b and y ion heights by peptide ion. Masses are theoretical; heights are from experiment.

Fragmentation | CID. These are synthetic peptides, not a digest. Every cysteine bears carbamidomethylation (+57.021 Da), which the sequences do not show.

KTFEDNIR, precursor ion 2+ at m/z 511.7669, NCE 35
175.119 [10] "y1+"
230.150 [8] "b2+"
288.203 [4] "y2+"
377.218 [2] "b3+"
397.196 [4] "y6++"
402.246 [32] "y3+"
424.711 [2] "b7++"
447.719 [4] "y7++"
506.261 [12] "b4+"
517.273 [9] "y4+"
621.288 [14] "b5+"
646.315 [17] "y5+"
735.331 [1] "b6+"
793.384 [66] "y6+"
848.415 [4] "b7+"
894.432 [100] "y7+"

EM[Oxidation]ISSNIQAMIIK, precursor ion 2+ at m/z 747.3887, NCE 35
260.197 [23] "y2+"
277.085 [10] "b2+"
373.281 [35] "y3+"
390.169 [10] "b3+"
477.201 [2] "b4+"
504.321 [31] "y4+"
509.292 [2] "y9++"
552.808 [4] "y10++"
564.233 [2] "b5+"
575.359 [46] "y5+"
609.350 [19] "y11++"
678.276 [6] "b6+"
682.867 [3] "y12++"
703.417 [84] "y6+"
791.360 [7] "b7+"
816.501 [35] "y7+"
919.419 [5] "b8+"
930.544 [40] "y8+"
990.456 [6] "b9+"
1017.576 [55] "y9+"
1104.608 [100] "y10+"
1121.497 [9] "b10+"
1217.692 [53] "y11+"
1234.581 [12] "b11+"
1347.665 [7] "b12+"
1364.728 [1] "y12+"

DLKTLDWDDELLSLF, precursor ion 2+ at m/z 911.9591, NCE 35
279.170 [3] "y2+"
357.213 [6] "b3+"
366.202 [8] "y3+"
458.261 [8] "b4+"
479.286 [5] "y4+"
494.243 [3] "b8++"
571.345 [12] "b5+"
592.370 [4] "y5+"
616.278 [9] "b10++"
672.820 [5] "b11++"
686.372 [27] "b6+"
721.413 [8] "y6+"
729.362 [34] "b12++"
772.878 [51] "b13++"
797.904 [12] "y13++"
829.420 [100] "b14++"
836.440 [5] "y7+"
854.446 [5] "y14++"
872.451 [18] "b7+"
951.467 [4] "y8+"
987.478 [8] "b8+"
1102.505 [4] "b9+"
1137.546 [6] "y9+"
1231.548 [8] "b10+"
1252.573 [9] "y10+"
1344.632 [17] "b11+"
1365.657 [1] "y11+"
1457.716 [43] "b12+"
1466.705 [5] "y12+"
1544.748 [17] "b13+"

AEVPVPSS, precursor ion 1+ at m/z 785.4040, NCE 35
290.135 [45] "y3+"
300.155 [5] "b3+"
397.208 [12] "b4+"
486.256 [100] "y5+"
496.277 [71] "b5+"
585.324 [7] "y6+"
593.329 [2] "b6+"
680.361 [10] "b7+"

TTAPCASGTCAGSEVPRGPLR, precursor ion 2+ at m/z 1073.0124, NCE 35
385.256 [11] "y3+"
442.277 [58] "y4+"
531.223 [11] "b5+"
534.301 [11] "y10++"
598.378 [5] "y5+"
689.292 [5] "b7+"
695.431 [42] "y6+"
728.870 [32] "y14++"
746.314 [11] "b8+"
772.386 [32] "y15++"
794.500 [100] "y7+"
807.904 [16] "y16++"
847.361 [11] "b9+"
852.377 [16] "b17++"
887.920 [5] "y17++"
923.542 [26] "y8+"
936.446 [89] "y18++"
971.965 [63] "y19++"
985.957 [11] "b20++"
1007.392 [37] "b10+"
1010.574 [26] "y9+"
1022.489 [11] "y20++"
1078.429 [26] "b11+"
1138.633 [16] "y11+"
1351.525 [11] "b14+"
1399.711 [5] "y13+"
1450.594 [16] "b15+"
1703.748 [26] "b17+"
1942.922 [11] "y19+"
1970.906 [21] "b20+"

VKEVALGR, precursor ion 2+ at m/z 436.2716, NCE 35
175.119 [2] "y1+"
228.171 [21] "b2+"
232.140 [4] "y2+"
322.690 [1] "y6++"
345.224 [6] "y3+"
357.213 [15] "b3+"
386.737 [33] "y7++"
416.262 [21] "y4+"
456.282 [5] "b4+"
515.330 [29] "y5+"
527.319 [3] "b5+"
640.403 [2] "b6+"
644.373 [100] "y6+"

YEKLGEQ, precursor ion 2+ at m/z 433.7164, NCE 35
147.076 [12] "y1+"
267.650 [1] "b4++"
276.119 [2] "y2+"
287.663 [1] "y5++"
293.113 [53] "b2+"
333.140 [6] "y3+"
352.185 [3] "y6++"
360.682 [4] "b6++"
421.208 [5] "b3+"
446.225 [8] "y4+"
534.292 [6] "b4+"
574.320 [100] "y5+"
591.314 [5] "b5+"
703.362 [12] "y6+"
720.356 [25] "b6+"

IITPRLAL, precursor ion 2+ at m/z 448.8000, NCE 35
227.175 [35] "b2+"
328.223 [15] "b3+"
335.716 [7] "y6++"
383.253 [5] "b7++"
569.377 [22] "y5+"
670.425 [100] "y6+"
765.498 [2] "b7+"
783.509 [2] "y7+"

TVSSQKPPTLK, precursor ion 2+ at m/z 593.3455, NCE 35
201.123 [7] "b2+"
260.197 [2] "y2+"
288.155 [3] "b3+"
449.771 [8] "y8++"
458.297 [3] "y4+"
493.287 [100] "y9++"
503.246 [7] "b5+"
520.293 [1] "b10++"
542.822 [5] "y10++"
555.350 [50] "y5+"
631.341 [6] "b6+"
683.445 [17] "y6+"
728.394 [1] "b7+"
811.504 [6] "y7+"
898.536 [9] "y8+"
926.494 [7] "b9+"
985.568 [40] "y9+"
1039.578 [9] "b10+"

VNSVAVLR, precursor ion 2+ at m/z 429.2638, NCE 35
175.119 [6] "y1+"
214.119 [51] "b2+"
288.203 [14] "y2+"
301.151 [16] "b3+"
322.708 [1] "y6++"
379.730 [4] "y7++"
387.271 [20] "y3+"
400.219 [13] "b4+"
458.309 [100] "y4+"
471.256 [5] "b5+"
557.377 [27] "y5+"
570.325 [5] "b6+"
644.409 [99] "y6+"
683.409 [3] "b7+"
758.452 [10] "y7+"

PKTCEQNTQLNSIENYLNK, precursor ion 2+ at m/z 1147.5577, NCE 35
374.240 [10] "y3+"
487.233 [6] "b4+"
537.303 [22] "y4+"
544.245 [3] "b9++"
600.788 [3] "b10++"
616.276 [18] "b5+"
651.346 [51] "y5+"
657.809 [4] "b11++"
668.349 [1] "y11++"
744.334 [29] "b6+"
757.867 [3] "b13++"
780.389 [66] "y6+"
822.388 [4] "b14++"
858.377 [34] "b7+"
879.410 [7] "b15++"
893.473 [22] "y7+"
904.445 [4] "y15++"
959.425 [40] "b8+"
960.941 [26] "b16++"
980.505 [66] "y8+"
1017.483 [22] "b17++"
1034.984 [21] "y17++"
1074.505 [85] "b18++"
1087.484 [68] "b9+"
1094.548 [100] "y9+"
1099.031 [32] "y18++"
1200.568 [79] "b10+"
1207.632 [62] "y10+"
1314.611 [56] "b11+"
1335.690 [35] "y11+"
1401.643 [25] "b12+"
1436.738 [47] "y12+"
1514.727 [71] "b13+"
1550.781 [34] "y13+"
1643.769 [66] "b14+"
1678.839 [28] "y14+"
1757.812 [21] "b15+"
1807.882 [12] "y15+"
1920.876 [21] "b16+"
1967.913 [13] "y16+"

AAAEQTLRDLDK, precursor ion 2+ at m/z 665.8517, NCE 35
214.119 [2] "b3+"
262.140 [16] "y2+"
343.161 [6] "b4+"
375.224 [53] "y3+"
421.230 [3] "b8++"
471.220 [5] "b5+"
478.743 [4] "b9++"
490.251 [28] "y4+"
494.775 [12] "y8++"
535.285 [5] "b10++"
559.296 [20] "y9++"
572.267 [6] "b6+"
592.799 [5] "b11++"
594.815 [64] "y10++"
630.333 [33] "y11++"
646.352 [16] "y5+"
685.352 [2] "b7+"
759.436 [16] "y6+"
841.453 [23] "b8+"
860.484 [33] "y7+"
956.480 [100] "b9+"
988.542 [22] "y8+"
1069.564 [49] "b10+"
1117.585 [6] "y9+"
1184.591 [62] "b11+"
1188.622 [4] "y10+"

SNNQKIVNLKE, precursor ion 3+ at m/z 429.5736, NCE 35
148.060 [5] "y1+"
195.123 [2] "y3++"
202.082 [14] "b2+"
252.145 [4] "y4++"
276.155 [6] "y2+"
286.643 [3] "b5++"
301.679 [10] "y5++"
316.125 [12] "b3+"
343.185 [13] "b6++"
358.221 [11] "y6++"
389.239 [11] "y3+"
392.719 [25] "b7++"
422.269 [10] "y7++"
444.184 [6] "b4+"
449.741 [4] "b8++"
486.298 [30] "y8++"
503.282 [64] "y4+"
506.283 [17] "b9++"
543.319 [100] "y9++"
570.330 [8] "b10++"
572.279 [10] "b5+"
600.341 [11] "y10++"
602.351 [41] "y5+"
685.363 [11] "b6+"
715.435 [5] "y6+"
784.431 [2] "b7+"
843.530 [1] "y7+"
1011.558 [2] "b9+"